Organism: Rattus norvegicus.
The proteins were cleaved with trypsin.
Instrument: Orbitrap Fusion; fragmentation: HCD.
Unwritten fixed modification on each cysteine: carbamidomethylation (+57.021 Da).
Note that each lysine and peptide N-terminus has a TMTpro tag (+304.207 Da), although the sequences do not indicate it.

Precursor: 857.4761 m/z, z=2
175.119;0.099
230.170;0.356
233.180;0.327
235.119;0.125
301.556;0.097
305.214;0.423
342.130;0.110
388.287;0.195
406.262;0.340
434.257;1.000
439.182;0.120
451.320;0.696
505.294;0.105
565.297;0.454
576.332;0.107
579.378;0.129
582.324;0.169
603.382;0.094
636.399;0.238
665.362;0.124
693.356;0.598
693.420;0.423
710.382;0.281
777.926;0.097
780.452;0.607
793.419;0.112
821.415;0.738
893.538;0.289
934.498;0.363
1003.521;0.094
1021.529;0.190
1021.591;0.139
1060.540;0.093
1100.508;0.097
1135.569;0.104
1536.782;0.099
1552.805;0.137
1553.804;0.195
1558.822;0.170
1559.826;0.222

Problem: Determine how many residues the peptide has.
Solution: The peptide has 10 residues.

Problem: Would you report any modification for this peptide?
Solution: No, none to report.

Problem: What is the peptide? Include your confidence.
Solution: EMQQLSGGQK
Confidence in the match: high, 99%
Competing matches: none in contention

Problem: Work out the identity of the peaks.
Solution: 305.214 -> whole tag, 406.262 -> a1, 434.257 -> b1, 451.320 -> y1, 565.297 -> b2, 579.378 -> y2, 636.399 -> y3, 665.362 -> a3, 693.356 -> b3, 693.420 -> y4, 780.452 -> y5, 793.419 -> a4, 821.415 -> b4, 893.538 -> y6, 934.498 -> b5, 1003.521 -> b6-H2O, 1021.529 -> b6, 1021.591 -> y7, 1060.540 -> b7-H2O, 1135.569 -> b8

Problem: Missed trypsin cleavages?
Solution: None were missed.

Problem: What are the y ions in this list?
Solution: y1, y2, y3, y4, y5, y6 and y7.

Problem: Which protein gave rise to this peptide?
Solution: Structural maintenance of chromosomes protein 3 (Smc3, P97690), residues 1111 to 1120.

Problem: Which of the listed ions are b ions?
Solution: b1, b2, b3, b4, b5, b6 and b8.